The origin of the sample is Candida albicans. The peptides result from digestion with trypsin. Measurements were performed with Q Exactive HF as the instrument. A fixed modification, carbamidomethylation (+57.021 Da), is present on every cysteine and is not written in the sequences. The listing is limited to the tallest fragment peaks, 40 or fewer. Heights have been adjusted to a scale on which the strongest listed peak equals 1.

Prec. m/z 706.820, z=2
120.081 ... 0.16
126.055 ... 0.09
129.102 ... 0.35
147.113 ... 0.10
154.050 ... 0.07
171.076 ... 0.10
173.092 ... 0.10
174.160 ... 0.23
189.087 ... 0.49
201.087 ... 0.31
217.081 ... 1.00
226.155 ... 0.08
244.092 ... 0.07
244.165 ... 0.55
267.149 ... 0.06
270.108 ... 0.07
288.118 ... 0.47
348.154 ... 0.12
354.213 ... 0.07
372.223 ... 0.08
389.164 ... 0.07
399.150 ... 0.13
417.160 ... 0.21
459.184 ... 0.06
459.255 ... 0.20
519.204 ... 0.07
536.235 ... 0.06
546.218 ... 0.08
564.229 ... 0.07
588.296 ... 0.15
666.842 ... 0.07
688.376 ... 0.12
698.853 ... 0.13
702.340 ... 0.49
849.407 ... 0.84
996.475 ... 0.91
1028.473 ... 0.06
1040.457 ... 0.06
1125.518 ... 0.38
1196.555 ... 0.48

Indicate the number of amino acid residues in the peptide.
A total of 12 residues.

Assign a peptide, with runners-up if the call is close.
- SEAEFFNESQPK | almost certain

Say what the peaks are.
120.081: imm. F; 129.102: y1-H2O; 147.113: y1; 173.092: internal EA-CO; 189.087: a2; 201.087: internal EA; 217.081: b2; 226.155: y2-H2O; 244.092: internal NE; 244.165: y2; 270.108: b3-H2O; 288.118: b3; 348.154: internal AEF; 354.213: y3-H2O; 372.223: y3; 389.164: a4; 399.150: b4-H2O; 417.160: b4; 459.184: internal NESQ; 459.255: y4; 536.235: a5; 546.218: b5-H2O; 564.229: b5; 588.296: y5; 702.340: y6; 849.407: y7; 996.475: y8; 1125.518: y9; 1196.555: y10

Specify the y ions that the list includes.
y1, y2, y3, y4, y5, y6, y7, y8, y9 and y10.

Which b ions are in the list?
b2, b3, b4 and b5.

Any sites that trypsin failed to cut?
Zero.

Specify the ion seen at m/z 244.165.
The peak at m/z 244.165 comes from y2, that is, the last 2 residues (PK), charge 1+.